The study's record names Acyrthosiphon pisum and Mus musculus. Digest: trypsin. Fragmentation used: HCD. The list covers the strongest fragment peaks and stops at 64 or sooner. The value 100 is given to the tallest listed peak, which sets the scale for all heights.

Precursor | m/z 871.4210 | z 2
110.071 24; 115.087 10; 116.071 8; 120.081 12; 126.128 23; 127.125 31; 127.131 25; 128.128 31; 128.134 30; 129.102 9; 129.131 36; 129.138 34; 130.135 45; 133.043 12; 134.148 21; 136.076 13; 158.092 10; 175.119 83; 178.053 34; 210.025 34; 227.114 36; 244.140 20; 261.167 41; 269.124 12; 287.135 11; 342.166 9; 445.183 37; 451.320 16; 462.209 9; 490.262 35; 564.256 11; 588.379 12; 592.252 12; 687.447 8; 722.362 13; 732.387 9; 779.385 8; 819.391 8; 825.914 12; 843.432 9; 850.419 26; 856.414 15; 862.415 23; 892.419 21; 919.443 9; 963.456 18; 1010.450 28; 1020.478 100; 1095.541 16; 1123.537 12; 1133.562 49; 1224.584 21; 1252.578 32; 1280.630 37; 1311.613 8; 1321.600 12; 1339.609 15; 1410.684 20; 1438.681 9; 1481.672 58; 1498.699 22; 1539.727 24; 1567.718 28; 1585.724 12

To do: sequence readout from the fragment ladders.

With m/z 871.4210 and charge 2+, the precursor has a neutral mass of 1740.827 Da.

The y-ion series, read from the C-terminus, with a start of 19.018 (water plus a proton):
y1 175.119: +156.101 = R
y? 490.262: +315.143 = residues not identified by this step
y? 732.387: +242.125 = a gap that fits E + L/I, or K + N (order open)
y? 892.419: +160.032 = C(+57.02)
y? 963.456: +71.037 = A
y? 1020.478: +57.022 = G
y? 1133.562: +113.084 = L/I
y? 1280.630: +147.068 = F
y? 1498.699: +218.069 = a gap that fits A + M(+15.99), or M + S (order open)
From the final y ion to the whole peptide (MH+): 243.14 = a gap that fits D + K, or R + S (order open)

b ions: N-terminus first, starting mass one proton (1.007):
b2 244.140: +243.133 = a gap that fits D + K, or R + S (order open)
b? 462.209: +218.069 = a gap that fits A + M(+15.99), or M + S (order open)
b? 722.362: +260.153 = a gap that fits F + L/I (order open)
b? 779.385: +57.023 = G
b? 850.419: +71.034 = A
b? 1010.450: +160.031 = C(+57.02)
b? 1123.537: +113.087 = L/I
b? 1252.578: +129.041 = E
b? 1339.609: +87.031 = S
b? 1438.681: +99.072 = V
b? 1567.718: +129.037 = E
From the last b ion up to MH+ less water: 156.11 = R

Together the steps give [243.133][218.069]FLGAC(cam)LESVER, with each open stretch written as its mass. L is written for L/I.

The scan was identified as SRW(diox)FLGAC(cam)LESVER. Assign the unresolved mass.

- SR: calculated 243.133, observed 243.133
- W(diox): calculated 218.069, observed 218.069
The whole peptide comes to 1740.825 Da, against 1740.827 measured.

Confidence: 0.90
Annotated peaks:
  120.081 imm. F
  133.043 imm. C(cam)
  158.092 y1-17
  175.119 y1
  227.114 b2-17
  244.140 b2
  287.135 y2-17
  445.183 b3-17
  462.209 b3
  490.262 y4
  592.252 b4-17
  722.362 b5
  732.387 y6
  779.385 b6
  819.391 y13-17^2+
  850.419 b7
  862.415 p-18^2+
  892.419 y7
  963.456 y8
  1010.450 b8
  1020.478 y9
  1095.541 a9
  1123.537 b9
  1133.562 y10
  1224.584 a10
  1252.578 b10
  1280.630 y11
  1311.613 a11
  1321.600 b11-18
  1339.609 b11
  1410.684 a12
  1438.681 b12
  1481.672 y12-17
  1498.699 y12
  1539.727 a13
  1567.718 b13